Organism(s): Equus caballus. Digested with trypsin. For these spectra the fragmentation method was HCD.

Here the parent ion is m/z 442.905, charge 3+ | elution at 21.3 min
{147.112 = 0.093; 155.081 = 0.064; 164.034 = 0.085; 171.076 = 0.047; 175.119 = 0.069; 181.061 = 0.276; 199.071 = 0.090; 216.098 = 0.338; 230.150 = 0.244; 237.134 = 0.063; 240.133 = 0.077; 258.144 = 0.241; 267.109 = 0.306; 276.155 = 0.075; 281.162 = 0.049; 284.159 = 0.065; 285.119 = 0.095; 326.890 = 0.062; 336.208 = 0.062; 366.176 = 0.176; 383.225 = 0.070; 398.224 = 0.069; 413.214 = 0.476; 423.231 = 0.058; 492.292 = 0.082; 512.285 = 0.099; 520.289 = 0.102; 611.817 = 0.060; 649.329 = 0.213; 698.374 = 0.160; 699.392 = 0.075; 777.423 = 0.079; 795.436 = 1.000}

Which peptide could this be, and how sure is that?
SQSTKPSVVHEK
Certainty: very high
Also possible: none found

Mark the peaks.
[(147.112, "y1"), (199.071, "b2-NH3"), (216.098, "b2"), (230.150, "TK internal"), (237.134, "VH internal"), (258.144, "y2-H2O"), (267.109, "HE internal"), (276.155, "y2"), (284.159, "PSV internal"), (285.119, "b3-H2O"), (366.176, "VHE internal"), (398.224, "y7(2+)"), (413.214, "y3"), (512.285, "y4"), (520.289, "PSVVH internal"), (611.817, "y11-NH3(2+)"), (649.329, "PSVVHE internal"), (698.374, "y6"), (777.423, "y7-H2O"), (795.436, "y7")]

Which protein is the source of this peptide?
Calpastatin (CAST, A0A3Q2LD09), residues 107 to 118.

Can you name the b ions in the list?
b2.

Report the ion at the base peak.
The peak at m/z 795.436 is assigned to y7, which represents the last 7 residues (PSVVHEK), charge 1+.

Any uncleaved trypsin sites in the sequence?
It has none.